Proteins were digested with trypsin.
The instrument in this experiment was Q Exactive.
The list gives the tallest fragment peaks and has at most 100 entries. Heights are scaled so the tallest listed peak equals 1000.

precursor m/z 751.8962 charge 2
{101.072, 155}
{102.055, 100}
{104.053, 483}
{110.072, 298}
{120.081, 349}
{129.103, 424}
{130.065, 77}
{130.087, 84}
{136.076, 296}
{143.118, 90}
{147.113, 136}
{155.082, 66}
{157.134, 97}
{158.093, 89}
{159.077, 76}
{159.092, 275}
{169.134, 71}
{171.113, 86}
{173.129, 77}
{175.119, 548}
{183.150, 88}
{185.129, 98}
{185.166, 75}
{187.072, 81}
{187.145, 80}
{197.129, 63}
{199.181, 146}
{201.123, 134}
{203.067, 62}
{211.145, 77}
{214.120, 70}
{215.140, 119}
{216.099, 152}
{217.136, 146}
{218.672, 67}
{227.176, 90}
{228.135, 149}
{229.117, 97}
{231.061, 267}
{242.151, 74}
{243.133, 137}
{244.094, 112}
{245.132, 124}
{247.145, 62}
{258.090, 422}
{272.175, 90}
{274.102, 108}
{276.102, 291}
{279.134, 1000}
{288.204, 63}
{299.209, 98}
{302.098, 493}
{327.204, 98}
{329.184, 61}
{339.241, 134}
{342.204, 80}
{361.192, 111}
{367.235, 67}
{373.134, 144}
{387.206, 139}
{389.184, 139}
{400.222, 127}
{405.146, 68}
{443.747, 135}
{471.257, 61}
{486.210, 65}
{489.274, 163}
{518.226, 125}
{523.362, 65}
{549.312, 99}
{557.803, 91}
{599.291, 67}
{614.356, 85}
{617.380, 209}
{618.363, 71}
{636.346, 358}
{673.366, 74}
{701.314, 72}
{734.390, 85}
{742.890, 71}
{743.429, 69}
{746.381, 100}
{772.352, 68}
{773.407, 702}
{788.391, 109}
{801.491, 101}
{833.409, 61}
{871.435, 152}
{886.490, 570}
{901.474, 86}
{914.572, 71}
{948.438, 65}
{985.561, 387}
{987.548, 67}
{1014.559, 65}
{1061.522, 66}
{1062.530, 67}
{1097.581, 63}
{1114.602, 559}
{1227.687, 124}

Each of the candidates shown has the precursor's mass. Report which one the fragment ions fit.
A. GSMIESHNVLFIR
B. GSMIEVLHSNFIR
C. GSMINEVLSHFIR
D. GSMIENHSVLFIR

Choose B, GSMIEVLHSNFIR.

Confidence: very high, 99%
Peak assignments: y1 +R 175.119 | y2 +I 288.204 | y4 +NF 549.312 | y5 +S 636.346 | y6 +H 773.407 | y6^2+ 387.206 | y7 +L 886.490 | y7^2+ 443.747 | y8 +V 985.561 | y9 +E 1114.602 | y9^2+ 557.803 | y10 +I 1227.687 | b3 +GSM 276.102 | b4 +I 389.184 | b5 +E 518.226 | y1-NH3 158.093 | y9-NH3 1097.581 | b3-H2O 258.090 | b6-H2O 599.291 | a4 361.192 | precursor-H2O^2+ 742.890 | internal EV-CO 201.123 | internal IE-CO 215.140 | internal MI-CO 217.136 | internal EV 229.117 | internal IE 243.133 | internal MI 245.132 | internal IEV 342.204 | internal HSNF 486.210 | imm. E 102.055 | imm. M 104.053 | imm. H 110.072 | imm. F 120.081